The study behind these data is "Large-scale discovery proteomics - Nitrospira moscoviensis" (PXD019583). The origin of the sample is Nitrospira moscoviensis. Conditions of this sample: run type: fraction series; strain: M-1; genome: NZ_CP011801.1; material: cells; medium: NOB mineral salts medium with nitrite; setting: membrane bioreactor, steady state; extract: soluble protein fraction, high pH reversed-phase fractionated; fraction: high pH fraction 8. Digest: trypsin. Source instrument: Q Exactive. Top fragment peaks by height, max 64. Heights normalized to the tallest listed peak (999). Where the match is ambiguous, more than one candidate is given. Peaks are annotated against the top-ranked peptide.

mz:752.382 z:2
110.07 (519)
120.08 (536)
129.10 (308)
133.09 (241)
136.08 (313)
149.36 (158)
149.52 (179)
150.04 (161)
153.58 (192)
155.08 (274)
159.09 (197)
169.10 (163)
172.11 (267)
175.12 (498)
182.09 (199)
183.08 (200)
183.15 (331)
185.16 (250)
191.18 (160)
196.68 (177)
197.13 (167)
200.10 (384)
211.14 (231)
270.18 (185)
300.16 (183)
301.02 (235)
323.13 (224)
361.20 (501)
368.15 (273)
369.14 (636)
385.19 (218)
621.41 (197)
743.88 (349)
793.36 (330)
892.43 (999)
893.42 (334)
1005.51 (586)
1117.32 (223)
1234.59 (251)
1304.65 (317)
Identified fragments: 175.12: y1 +R, 361.20: y2 +W, 793.36: y6, 892.43: y7 +V, 1005.51: y8 +I, 1304.65: y11 +ADL, 200.10: b2 +QA, 182.09: b2-H2O, 183.08: b2-NH3, 368.15: b4-H2O, 369.14: b4-NH3, 172.11: a2, 743.88: parent-NH3++, 300.16: internal ADL, 159.09: imm. W
Candidate peptides:
1. QAADLIVMATEWR	high, 99%
Mods: none
Monoisotopic mass: 1502.7551 Da
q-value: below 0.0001
Observed mass: 1502.749 Da